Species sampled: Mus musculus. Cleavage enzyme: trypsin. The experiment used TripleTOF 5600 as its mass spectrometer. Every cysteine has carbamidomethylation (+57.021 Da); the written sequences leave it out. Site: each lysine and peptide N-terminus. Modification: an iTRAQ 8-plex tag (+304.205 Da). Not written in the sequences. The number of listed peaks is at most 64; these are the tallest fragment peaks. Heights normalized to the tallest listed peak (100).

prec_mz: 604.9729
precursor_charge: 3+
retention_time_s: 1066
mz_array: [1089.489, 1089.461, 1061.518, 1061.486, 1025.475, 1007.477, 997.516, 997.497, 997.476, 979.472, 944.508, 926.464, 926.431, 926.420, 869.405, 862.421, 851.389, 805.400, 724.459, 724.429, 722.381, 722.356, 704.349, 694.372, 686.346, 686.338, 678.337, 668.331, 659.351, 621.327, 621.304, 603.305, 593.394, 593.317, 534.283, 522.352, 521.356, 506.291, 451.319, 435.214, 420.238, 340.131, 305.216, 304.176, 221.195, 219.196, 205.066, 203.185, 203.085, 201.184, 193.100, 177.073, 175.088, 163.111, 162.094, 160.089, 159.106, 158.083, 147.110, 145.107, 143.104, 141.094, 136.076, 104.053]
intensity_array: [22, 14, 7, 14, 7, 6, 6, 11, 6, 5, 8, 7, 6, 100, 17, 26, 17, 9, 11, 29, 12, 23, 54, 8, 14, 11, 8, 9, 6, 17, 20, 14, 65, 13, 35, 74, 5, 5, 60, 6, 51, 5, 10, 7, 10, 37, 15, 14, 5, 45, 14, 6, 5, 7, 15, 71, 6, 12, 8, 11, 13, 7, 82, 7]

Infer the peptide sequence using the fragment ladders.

The precursor sits at m/z 604.9729 with charge 3+, so the neutral mass is 1811.897 Da.

Stepping through the y ions from the C-terminus, beginning from water plus a proton (19.018):
y1 451.319: +432.301 = K(+304.21)
y2 522.352: +71.033 = A
y3 593.394: +71.042 = A
y4 724.429: +131.035 = M
y6 944.508: +220.079 = a gap, perhaps G + Y
Intact peptide (MH+) less the final y ion: 868.40 = a gap that this step does not resolve

For the b series, read from the N-terminus and start from a proton (1.007):
b1 420.238: +419.231 = D with the terminal +304.21
b2 534.283: +114.045 = N
b3 621.304: +87.021 = S
b4 722.356: +101.052 = T
b5 869.405: +147.049 = M(+15.99)
b6 926.420: +57.015 = G
b7 1089.489: +163.069 = Y

DNSTM[Oxidation]GYMAAK matches; calculated mass 1811.901 Da.

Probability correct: 0.99
Annotated peaks: 104.053 is imm. M, 136.076 is imm. Y, 175.088 is internal-MA-CO, 203.085 is internal-MA, 205.066 is internal-M[Oxidation]G, 420.238 is b1, 451.319 is y1, 506.291 is a2, 522.352 is y2, 534.283 is b2, 593.317 is a3, 593.394 is y3, 603.305 is b3-H2O, 621.304 is b3, 704.349 is b4-H2O, 722.356 is b4, 724.429 is y4, 805.400 is b5-CH4SO, 851.389 is b5-H2O, 862.421 is b6-CH4SO, 869.405 is b5, 926.420 is b6, 944.508 is y6, 1061.486 is a7, 1089.489 is b7